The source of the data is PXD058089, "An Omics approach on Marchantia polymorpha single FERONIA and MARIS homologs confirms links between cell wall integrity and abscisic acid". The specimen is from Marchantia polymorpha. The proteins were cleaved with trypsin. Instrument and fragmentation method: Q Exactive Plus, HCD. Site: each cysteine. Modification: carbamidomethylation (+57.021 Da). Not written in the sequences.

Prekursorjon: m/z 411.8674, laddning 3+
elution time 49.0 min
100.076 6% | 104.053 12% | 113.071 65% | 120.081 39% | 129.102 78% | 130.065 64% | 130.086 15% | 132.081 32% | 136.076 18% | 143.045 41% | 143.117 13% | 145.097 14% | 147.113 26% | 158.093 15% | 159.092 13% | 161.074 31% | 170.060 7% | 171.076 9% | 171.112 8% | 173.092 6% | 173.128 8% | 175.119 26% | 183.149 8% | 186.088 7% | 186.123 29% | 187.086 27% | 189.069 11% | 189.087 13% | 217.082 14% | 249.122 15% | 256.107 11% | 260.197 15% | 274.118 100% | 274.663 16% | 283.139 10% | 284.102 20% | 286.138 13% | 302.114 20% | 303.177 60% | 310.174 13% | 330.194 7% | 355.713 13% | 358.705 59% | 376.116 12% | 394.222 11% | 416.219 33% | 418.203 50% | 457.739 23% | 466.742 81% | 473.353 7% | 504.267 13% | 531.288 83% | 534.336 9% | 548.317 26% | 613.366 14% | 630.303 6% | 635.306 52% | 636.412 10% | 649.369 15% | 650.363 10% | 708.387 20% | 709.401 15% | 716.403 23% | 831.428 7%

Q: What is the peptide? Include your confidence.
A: DWTDGKLDGAR
Reliability: confident, 99%

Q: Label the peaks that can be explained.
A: 175.119 is y1 | 303.177 is y3 | 418.203 is y4 | 531.288 is y5 | 330.194 is y6^2+ | 716.403 is y7 | 358.705 is y7^2+ | 831.428 is y8 | 416.219 is y8^2+ | 466.742 is y9^2+ | 302.114 is b2 | 158.093 is y1-NH3 | 457.739 is y9-H2O^2+ | 284.102 is b2-H2O | 274.118 is a2 | 186.123 is int GK | 189.087 is int TD-CO | 217.082 is int TD | 286.138 is int LDG | 159.092 is imm(W)